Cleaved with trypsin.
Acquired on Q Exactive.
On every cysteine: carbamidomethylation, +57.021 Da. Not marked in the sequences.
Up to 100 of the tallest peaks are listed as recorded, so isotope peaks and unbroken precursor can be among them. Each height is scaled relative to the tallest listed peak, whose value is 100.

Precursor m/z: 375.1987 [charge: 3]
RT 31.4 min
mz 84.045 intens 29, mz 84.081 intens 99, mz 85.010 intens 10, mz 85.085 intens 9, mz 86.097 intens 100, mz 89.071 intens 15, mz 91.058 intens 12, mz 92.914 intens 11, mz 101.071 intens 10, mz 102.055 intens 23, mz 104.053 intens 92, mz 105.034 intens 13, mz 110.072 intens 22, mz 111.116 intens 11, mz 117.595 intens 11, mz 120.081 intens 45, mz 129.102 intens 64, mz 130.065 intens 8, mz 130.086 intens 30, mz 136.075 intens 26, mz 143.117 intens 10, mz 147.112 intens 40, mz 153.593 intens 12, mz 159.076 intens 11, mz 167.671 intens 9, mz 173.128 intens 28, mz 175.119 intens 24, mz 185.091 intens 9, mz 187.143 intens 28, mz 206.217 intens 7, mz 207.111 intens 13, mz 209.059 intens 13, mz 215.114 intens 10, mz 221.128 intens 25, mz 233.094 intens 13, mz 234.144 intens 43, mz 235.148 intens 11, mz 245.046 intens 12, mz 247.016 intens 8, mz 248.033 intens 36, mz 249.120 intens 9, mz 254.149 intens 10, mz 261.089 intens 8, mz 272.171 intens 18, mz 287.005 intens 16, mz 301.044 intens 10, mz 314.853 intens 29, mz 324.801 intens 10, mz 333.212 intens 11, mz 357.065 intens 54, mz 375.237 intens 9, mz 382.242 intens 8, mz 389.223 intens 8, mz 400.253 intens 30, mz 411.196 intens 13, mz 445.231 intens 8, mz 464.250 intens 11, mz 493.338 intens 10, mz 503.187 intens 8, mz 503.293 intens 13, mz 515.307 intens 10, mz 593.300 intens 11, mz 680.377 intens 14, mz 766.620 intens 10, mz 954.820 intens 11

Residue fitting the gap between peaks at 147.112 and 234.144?
Gap: 87.032 | Match: serine (S) | Residue mass: 87.032

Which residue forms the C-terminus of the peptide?
Residue: lysine (K).

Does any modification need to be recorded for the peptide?
Negative.

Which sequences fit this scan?
KGTIMEMVSK - 99%

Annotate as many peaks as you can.
147.112 y1+ +K, 234.144 y2+ +S, 333.212 y3+ +V, 464.250 y4+ +M, 593.300 y5+ +E, 400.253 b4+, 129.102 y1-H2O+, 130.086 y1-NH3+, 382.242 b4-H2O+, 84.045 immonium E-H2O, 84.081 immonium K-NH3, 86.097 immonium L/I, 102.055 immonium E, 104.053 immonium M, 85.085 immonium K-NH3 isotope, 235.148 y2+ isotope